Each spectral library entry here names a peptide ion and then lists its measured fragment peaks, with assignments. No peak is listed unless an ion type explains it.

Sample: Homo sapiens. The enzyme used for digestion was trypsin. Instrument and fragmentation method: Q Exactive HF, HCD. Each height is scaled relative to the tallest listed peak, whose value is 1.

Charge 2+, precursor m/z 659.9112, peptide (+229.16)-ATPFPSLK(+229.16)
```text
120.081 <0.101> (Imm-F)
157.097 <0.024> (int PS-28)
167.082 <0.029> (int PS-18)
171.113 <0.025> (int TP-28)
185.092 <0.034> (int PS)
199.108 <0.027> (int TP)
217.134 <0.067> (int PF-28)
230.170 <1.000> (tag ion)
245.129 <0.058> (int PF)
273.212 <0.220> (a1)
301.207 <0.393> (b1)
337.227 <0.028> (y4^2)
358.266 <0.023> (y1-18)
374.260 <0.153> (a2)
376.276 <0.379> (y1)
384.244 <0.043> (b2-18)
402.255 <0.287> (b2)
481.298 <0.022> (b3-18)
489.360 <0.139> (y2)
576.392 <0.097> (y3)
618.381 <0.117> (a4)
646.376 <0.120> (b4)
655.437 <0.024> (y4-18)
673.445 <0.600> (y4)
820.514 <0.071> (y5)
830.461 <0.046> (b6)
917.566 <0.179> (y6)
1018.613 <0.039> (y7)
```
Assignment confidence: 99%